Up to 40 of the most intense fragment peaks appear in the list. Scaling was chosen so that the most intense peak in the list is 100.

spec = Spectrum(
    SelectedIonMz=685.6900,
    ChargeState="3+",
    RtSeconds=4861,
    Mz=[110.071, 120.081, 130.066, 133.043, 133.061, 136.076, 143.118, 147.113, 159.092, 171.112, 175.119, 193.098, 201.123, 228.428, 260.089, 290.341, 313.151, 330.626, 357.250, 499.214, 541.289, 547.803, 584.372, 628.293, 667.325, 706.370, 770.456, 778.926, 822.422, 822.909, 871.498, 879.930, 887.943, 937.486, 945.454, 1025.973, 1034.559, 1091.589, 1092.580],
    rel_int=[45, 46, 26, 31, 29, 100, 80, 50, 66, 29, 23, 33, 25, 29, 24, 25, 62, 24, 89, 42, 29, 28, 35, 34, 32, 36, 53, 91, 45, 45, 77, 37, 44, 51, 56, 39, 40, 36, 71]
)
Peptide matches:
#1 ADPSQPPSALGYTWNIPIK: high
Mods: none | Molecular formula: C95H143N23O28 | Monoisotopic mass: 2054.0473 Da | Bonds covered: 8 of 18 | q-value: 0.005 | Protein match: Glutamyl aminopeptidase (Enpep, P50123) | Species: Rattus norvegicus | Observed mass: 2054.048 Da | Stretches of unproven order: A1-Q5, P6-L10, N15-I16, P17-I18
Matched peaks: 136.076: imm. Y, 147.113: y1, 159.092: imm. W, 313.151: PSQ internal, 357.250: y3, 499.214: b5, 584.372: y5, 770.456: y6, 778.926: y14++, 871.498: y7, 1034.559: y8, 1091.589: y9

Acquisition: The specimen is from Rattus norvegicus. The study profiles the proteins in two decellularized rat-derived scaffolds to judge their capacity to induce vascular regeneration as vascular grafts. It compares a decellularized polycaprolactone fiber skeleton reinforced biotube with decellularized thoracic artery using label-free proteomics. The proteins were cleaved with trypsin. Fragmentation was carried out by HCD, with Orbitrap Fusion as the instrument.